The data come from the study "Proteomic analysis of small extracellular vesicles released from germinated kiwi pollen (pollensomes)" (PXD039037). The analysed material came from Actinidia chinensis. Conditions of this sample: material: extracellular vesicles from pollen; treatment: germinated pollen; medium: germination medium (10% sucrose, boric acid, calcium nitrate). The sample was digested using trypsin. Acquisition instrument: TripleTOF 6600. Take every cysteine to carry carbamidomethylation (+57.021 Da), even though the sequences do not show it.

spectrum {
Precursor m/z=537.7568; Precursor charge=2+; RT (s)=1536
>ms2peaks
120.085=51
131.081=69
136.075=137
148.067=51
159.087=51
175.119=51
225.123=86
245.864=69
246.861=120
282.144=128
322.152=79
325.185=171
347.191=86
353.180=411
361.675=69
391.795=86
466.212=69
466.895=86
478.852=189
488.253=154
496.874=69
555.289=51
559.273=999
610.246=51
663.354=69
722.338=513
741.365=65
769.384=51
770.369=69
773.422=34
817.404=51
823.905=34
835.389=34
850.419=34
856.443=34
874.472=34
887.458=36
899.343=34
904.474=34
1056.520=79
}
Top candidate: (-17.03)-QIGAYPDAEK (good, 90%)
PTMs: cyclisation to pyroglutamate on the N-terminus
Precursor error: -3.6 ppm
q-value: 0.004
Species: Actinidia chinensis
Neutral mass: 1073.499 Da
Labelled peaks: 136.08 = Y immonium, 225.12 = b2, 282.14 = b3, 325.19 = a4, 347.19 = y3, 353.18 = b4, 361.68 = y6^2, 559.27 = y5, 722.34 = y6